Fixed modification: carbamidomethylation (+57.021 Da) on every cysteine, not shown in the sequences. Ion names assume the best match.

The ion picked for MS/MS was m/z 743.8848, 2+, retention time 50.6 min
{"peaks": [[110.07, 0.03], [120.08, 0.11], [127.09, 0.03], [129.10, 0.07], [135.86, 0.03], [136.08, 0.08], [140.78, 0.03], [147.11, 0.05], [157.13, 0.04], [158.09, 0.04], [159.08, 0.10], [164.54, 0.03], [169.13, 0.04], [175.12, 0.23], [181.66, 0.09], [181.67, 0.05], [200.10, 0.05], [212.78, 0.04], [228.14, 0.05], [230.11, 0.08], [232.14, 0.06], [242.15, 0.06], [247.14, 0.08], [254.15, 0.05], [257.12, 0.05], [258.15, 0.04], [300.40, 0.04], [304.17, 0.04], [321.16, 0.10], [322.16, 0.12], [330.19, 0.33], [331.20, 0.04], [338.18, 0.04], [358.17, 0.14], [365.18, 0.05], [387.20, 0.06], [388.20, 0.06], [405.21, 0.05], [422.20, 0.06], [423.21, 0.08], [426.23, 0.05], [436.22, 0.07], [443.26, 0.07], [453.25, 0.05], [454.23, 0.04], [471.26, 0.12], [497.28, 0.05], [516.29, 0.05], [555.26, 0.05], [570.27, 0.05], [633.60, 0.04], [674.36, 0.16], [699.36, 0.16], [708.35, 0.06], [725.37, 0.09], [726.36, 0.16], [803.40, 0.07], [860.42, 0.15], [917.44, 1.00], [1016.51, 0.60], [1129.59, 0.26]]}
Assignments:
175.12  y1
232.14  y2
516.29  y5
674.36  y7
803.40  y8
860.42  y9
917.44  y10
1016.51  y11
1129.59  y12
159.08  b2
230.11  b3
358.17  b4
471.26  b5
158.09  y1-NH3
422.20  y9-NH3 2+
453.25  b5-H2O
454.23  b5-NH3
200.10  int. AQ
242.15  int. QL
257.12  int. GAQ
Possible identities:
* TGAQLVGGESAANVGR (0.99)
PTMs: none
Share of listed intensity explained: 54%
Backbone bonds with an ion: 11 of 15
Precursor neutral mass: 1485.755 Da
Residues whose order the peaks leave open: T1-G2, S10-A11, A12-V14

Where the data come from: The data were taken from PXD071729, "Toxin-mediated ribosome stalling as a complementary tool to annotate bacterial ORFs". The sample originates from Mycobacterium tuberculosis H37Rv. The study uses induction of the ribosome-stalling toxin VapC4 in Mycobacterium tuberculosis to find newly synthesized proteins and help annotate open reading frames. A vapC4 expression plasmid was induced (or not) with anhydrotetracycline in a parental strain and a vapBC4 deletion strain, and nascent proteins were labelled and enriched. The peptides come from proteins digested with trypsin. The peptides were measured on Orbitrap Eclipse.